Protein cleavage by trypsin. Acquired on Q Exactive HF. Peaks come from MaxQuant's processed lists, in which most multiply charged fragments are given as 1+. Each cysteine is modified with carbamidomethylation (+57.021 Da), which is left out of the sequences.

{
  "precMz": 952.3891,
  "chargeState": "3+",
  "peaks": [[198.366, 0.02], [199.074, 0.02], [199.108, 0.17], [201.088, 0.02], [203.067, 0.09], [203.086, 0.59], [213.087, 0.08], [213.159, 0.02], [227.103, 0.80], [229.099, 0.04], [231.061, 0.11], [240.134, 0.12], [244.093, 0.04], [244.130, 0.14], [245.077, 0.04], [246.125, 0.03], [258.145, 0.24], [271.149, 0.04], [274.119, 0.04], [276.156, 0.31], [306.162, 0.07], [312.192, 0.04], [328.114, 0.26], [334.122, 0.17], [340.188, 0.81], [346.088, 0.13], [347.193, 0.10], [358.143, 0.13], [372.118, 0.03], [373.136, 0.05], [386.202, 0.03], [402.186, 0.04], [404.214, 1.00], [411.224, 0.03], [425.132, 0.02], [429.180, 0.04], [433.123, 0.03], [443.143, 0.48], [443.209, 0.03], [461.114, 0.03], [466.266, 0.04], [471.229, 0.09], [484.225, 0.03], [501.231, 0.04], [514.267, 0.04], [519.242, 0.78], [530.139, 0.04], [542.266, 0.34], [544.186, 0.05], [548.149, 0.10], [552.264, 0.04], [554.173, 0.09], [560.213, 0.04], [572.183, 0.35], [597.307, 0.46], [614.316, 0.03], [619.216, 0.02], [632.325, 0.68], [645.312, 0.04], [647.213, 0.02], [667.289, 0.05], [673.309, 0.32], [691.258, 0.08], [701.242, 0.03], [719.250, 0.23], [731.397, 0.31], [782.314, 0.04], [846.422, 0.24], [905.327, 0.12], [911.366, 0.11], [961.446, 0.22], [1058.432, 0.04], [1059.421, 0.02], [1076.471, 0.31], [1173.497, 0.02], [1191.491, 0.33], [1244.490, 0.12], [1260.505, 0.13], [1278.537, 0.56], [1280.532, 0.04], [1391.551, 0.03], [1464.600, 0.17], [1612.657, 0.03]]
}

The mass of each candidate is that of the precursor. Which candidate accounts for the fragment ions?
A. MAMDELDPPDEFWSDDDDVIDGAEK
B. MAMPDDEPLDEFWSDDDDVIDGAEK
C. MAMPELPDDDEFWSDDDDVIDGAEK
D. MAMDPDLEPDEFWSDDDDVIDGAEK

It is C, MAMPELPDDDEFWSDDDDVIDGAEK.

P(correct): 99%
Fragment matches: 199.108 = internal PE-CO, 201.088 = internal AE, 203.067 = internal SD, 203.086 = b2, 213.087 = internal PD, 213.159 = internal VI, 227.103 = internal PE, 229.099 = internal MP, 231.061 = internal DD, 244.093 = internal DGA, 245.077 = internal DE, 246.125 = internal WS-CO, 258.145 = y2-H2O, 274.119 = internal WS, 276.156 = y2, 328.114 = internal PDD, 334.122 = b3, 340.188 = internal PEL, 346.088 = internal DDD, 347.193 = y3, 358.143 = internal MPE, 373.136 = internal DGAE, 386.202 = y4-H2O, 404.214 = y4, 429.180 = internal AMPE, 433.123 = internal SDDD, 443.143 = internal PDDD, 461.114 = internal DDDD, 471.229 = internal MPEL, 501.231 = y5-H2O, 519.242 = y5, 552.264 = internal PELPD, 560.213 = b5, 572.183 = internal PDDDE, 614.316 = y6-H2O, 632.325 = y6, 645.312 = a6, 673.309 = b6, 719.250 = internal PDDDEF, 731.397 = y7, 846.422 = y8, 961.446 = y9, 1076.471 = y10, 1173.497 = y11-H2O, 1191.491 = y11, 1244.490 = b11, 1278.537 = y12, 1391.551 = b12, 1464.600 = y13